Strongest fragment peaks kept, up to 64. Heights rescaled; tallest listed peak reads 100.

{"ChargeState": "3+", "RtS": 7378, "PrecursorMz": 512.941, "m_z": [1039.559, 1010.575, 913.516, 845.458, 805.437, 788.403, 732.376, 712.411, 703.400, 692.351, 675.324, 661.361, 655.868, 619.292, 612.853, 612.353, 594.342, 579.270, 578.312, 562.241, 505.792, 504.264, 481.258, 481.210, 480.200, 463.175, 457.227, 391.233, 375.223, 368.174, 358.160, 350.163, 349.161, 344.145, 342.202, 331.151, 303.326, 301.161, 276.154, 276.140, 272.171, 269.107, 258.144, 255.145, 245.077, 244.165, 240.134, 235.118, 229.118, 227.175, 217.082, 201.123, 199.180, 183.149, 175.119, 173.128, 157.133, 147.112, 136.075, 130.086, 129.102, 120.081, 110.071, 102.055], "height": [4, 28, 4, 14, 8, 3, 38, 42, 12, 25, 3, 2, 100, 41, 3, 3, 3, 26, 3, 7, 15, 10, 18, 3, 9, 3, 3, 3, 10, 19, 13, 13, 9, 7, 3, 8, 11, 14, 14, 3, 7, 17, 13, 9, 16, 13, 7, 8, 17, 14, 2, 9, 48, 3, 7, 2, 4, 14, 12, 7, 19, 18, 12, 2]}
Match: NPHMVLLLDEVEK
Estimated confidence: 0.99
Close rivals: none in contention
Modifications: none
Elemental formula: C68H113N17O21S
Calculated mass: 1535.8018 Da
Backbone bonds with an ion: 10 of 12
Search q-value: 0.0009
Measured neutral mass: 1535.801 Da
Residues whose order the peaks leave open: N1-H3
Fragment matches: 102.055 is imm. E, 110.071 is imm. H, 129.102 is y1-H2O, 130.086 is y1-NH3, 147.112 is y1, 258.144 is y2-H2O, 276.154 is y2, 331.151 is b3-H2O, 342.202 is LLD internal, 344.145 is DEV internal, 349.161 is b3, 358.160 is LDE internal, 368.174 is HMV internal, 375.223 is y3, 457.227 is LDEV internal, 463.175 is b4-NH3, 480.200 is b4, 481.258 is HMVL internal, 504.264 is y4, 562.241 is b5-NH3, 578.312 is PHMVL internal, 579.270 is b5, 619.292 is y5, 675.324 is b6-NH3, 692.351 is b6, 732.376 is y6, 788.403 is b7-NH3, 805.437 is b7, 845.458 is y7

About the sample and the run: Recorded for this sample: organism: microbial mat metagenome (Epsilon- and Gammaproteobacteria); material: filamentous microbial biofilm; setting: shallow-water marine gas vent, about 3 m depth; extract: total protein, Laemmli buffer and urea, in-gel trypsin digest; method: label-free nanoLC-MS/MS, C18, Q Exactive HF, data-dependent acquisition. Cleavage enzyme: trypsin.